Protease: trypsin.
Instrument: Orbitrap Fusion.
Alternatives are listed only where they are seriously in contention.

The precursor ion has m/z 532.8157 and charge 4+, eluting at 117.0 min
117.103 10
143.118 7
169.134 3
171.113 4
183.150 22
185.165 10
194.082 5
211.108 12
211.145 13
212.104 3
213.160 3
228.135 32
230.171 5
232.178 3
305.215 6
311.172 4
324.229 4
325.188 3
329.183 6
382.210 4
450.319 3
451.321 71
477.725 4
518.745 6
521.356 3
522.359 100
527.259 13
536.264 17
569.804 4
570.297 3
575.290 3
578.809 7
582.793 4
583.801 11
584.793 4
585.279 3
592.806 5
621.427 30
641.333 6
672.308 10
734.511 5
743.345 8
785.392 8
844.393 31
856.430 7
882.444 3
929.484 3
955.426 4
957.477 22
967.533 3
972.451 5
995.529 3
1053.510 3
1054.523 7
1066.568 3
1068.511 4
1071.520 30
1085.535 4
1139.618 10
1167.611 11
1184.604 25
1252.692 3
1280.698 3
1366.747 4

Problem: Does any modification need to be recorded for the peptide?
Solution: Yes, the peptide has a TMTpro tag on K17.

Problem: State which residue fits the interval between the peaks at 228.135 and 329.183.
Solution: Measured gap 101.048 versus residue mass 101.048: a match to threonine (T).

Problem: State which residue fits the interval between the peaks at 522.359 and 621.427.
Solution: A residue mass of 99.068, that of valine (V), matches the observed gap of 99.068.

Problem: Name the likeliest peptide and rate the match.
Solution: VQTASGQRQDLPILVAK(+304.21)
Confidence in the match: firm, 99%
Other contenders: -

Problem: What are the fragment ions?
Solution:
m/z 143.118: internal VA-CO
m/z 171.113: internal VA
m/z 183.150: internal LP-CO
m/z 185.165: internal LV-CO
m/z 211.108: b2-NH3
m/z 211.145: internal LP
m/z 213.160: internal LV
m/z 228.135: b2
m/z 305.215: intact tag
m/z 311.172: b3-H2O
m/z 324.229: internal LPI
m/z 329.183: b3
m/z 382.210: b4-H2O
m/z 451.321: y1
m/z 522.359: y2
m/z 527.259: b10-H2O²⁺
m/z 536.264: b10²⁺
m/z 583.801: b11-H2O²⁺
m/z 592.806: b11²⁺
m/z 621.427: y3
m/z 641.333: b12²⁺
m/z 734.511: y4
m/z 1053.510: b10-H2O
m/z 1071.520: b10
m/z 1184.604: b11